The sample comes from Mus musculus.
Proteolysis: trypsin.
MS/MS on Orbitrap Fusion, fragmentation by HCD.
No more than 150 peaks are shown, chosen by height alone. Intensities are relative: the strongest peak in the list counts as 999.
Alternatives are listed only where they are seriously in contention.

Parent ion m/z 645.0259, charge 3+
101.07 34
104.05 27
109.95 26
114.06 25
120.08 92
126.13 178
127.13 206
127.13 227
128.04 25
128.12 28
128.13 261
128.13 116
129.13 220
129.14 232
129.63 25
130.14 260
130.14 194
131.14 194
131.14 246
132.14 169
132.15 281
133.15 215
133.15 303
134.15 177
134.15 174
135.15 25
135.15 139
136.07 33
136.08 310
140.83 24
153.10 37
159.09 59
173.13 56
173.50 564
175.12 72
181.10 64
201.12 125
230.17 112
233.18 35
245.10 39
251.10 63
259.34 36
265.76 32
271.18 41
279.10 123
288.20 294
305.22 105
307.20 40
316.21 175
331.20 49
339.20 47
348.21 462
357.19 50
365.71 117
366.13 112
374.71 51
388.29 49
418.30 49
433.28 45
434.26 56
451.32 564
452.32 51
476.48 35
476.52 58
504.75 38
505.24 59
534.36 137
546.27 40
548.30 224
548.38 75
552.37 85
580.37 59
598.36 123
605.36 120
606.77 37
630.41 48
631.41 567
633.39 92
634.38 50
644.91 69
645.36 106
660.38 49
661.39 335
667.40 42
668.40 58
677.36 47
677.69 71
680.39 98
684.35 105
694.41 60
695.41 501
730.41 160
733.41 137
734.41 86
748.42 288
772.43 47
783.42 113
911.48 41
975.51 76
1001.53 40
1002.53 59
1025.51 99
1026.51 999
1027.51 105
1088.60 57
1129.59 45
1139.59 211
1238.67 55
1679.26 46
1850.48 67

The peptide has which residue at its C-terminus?
Lysine, symbol K.

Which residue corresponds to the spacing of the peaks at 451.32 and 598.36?
For a gap of 147.04, the match is methionine (M) with oxidation, with residue mass 147.04.

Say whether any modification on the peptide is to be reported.
Yes: a TMTpro tag on the N-terminus, oxidation on M10 and a TMTpro tag on K11.

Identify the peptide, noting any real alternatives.
[+304.2071]-ENLSYDLVPM[+15.9949]K[+304.2071] (prob. 99%)

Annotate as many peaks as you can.
imm(M) at 104.05; reporter at 126.13; reporter at 127.13; reporter at 127.13; reporter at 128.12; reporter at 128.13; reporter at 128.13; reporter at 129.13; reporter at 129.14; reporter at 130.14; reporter at 130.14; reporter at 131.14; reporter at 131.14; reporter at 132.14; reporter at 132.15; reporter at 133.15; reporter at 133.15; reporter at 134.15; reporter at 134.15; reporter at 135.15; reporter at 135.15; imm(Y) at 136.08; internal LS-CO at 173.13; internal LS at 201.12; internal PM[+15.9949] at 245.10; internal SY at 251.10; internal YD at 279.10; cleaved tag at 305.22; y3-CH4SO++ at 316.21; y3++ at 348.21; internal SYD at 366.13; b1 at 434.26; y1 at 451.32; y1 isotope at 452.32; y2-CH4SO at 534.36; b2 at 548.30; y2 at 598.36; y3-CH4SO at 631.41; a3 at 633.39; b3 at 661.39; y3 at 695.41; b4-H2O at 730.41; b4 at 748.42; b5 at 911.48; b6 at 1026.51; b6 isotope at 1027.51; b7 at 1139.59; b8 at 1238.67

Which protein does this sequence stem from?
Heat shock protein 105 kDa (Hsph1, Q61699), residues 85 to 95.